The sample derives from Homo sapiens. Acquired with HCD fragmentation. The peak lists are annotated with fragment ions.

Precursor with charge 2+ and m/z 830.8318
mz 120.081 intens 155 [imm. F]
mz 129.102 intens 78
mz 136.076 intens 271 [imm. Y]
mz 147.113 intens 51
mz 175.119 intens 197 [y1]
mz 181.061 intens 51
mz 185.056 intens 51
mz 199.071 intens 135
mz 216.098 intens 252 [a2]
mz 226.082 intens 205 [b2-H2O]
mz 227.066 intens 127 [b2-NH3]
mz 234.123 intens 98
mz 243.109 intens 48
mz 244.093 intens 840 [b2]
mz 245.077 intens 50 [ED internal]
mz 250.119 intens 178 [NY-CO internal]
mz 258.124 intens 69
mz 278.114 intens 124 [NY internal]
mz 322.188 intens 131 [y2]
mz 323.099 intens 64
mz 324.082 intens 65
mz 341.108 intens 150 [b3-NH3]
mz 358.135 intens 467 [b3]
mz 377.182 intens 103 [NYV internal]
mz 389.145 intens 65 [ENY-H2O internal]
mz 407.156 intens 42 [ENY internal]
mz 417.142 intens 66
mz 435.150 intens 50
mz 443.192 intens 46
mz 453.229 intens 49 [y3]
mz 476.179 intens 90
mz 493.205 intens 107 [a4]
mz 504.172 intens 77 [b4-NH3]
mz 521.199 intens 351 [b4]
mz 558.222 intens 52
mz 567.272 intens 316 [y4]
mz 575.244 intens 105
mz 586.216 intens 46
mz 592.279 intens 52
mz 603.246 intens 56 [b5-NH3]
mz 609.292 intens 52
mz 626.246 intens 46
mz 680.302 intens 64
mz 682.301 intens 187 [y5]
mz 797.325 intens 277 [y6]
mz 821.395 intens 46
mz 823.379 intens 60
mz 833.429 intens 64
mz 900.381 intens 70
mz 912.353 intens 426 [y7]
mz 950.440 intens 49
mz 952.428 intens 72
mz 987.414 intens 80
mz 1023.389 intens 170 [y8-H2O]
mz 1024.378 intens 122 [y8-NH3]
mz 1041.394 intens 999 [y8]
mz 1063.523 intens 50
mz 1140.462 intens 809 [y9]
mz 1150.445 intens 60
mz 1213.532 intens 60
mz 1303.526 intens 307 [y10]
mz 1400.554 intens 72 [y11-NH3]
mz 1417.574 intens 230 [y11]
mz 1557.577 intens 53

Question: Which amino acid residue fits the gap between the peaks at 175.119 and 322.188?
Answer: It works out to 147.069, which fits phenylalanine (F) (residue mass 147.068).

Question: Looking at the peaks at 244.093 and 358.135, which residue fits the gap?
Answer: The step is 114.042; asparagine (N) has residue mass 114.043 and matches it.

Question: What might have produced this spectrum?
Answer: NENYVEDDDNMFR
How sure: 99%

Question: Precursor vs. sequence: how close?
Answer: By calculation the m/z is 830.8308, which means an error of +1.2 ppm.

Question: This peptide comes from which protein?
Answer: Glycylpeptide N-tetradecanoyltransferase 1 (NMT1, P30419), residues 177 to 189 (other genes whose proteins hold it: 1).

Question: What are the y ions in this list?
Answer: y1, y2, y3, y4, y5, y6, y7, y8, y9, y10 and y11.